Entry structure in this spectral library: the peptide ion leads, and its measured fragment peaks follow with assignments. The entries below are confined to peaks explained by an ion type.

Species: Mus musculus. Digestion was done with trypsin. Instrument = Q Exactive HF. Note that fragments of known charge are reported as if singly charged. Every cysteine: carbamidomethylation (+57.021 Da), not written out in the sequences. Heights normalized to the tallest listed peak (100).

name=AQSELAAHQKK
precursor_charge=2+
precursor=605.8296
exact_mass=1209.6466
# mass|Rel. Int.|assignment
101.072|8|immonium Q
110.072|24|immonium H
129.102|12|y1-H2O
130.087|11|y1-NH3
147.113|26|y1
172.108|5|a2
183.077|69|b2-NH3
185.129|2|int. LA
199.071|6|int. SE-H2O
200.103|100|b2
216.098|5|int. QS
217.082|14|int. SE
266.125|13|int. HQ
269.124|8|b3-H2O
270.109|6|b3-NH3
275.208|12|y2
287.135|17|b3
330.166|5|int. SEL
337.162|3|int. AHQ
385.255|4|y3-H2O
386.239|4|y3-NH3
394.220|5|int. HQK
398.167|13|b4-H2O
398.246|2|y7 2+
403.267|10|y3
408.198|4|int. AAHQ
416.178|4|b4
465.256|2|int. AHQK
506.283|8|y9 2+
540.325|24|y4
561.800|5|y10-NH3 2+
596.824|2|precursor-H2O 2+
611.362|25|y5
682.399|36|y6
795.484|22|y7
924.526|9|y8
1011.559|76|y9
1210.653|46|precursor
END
Certainty: confident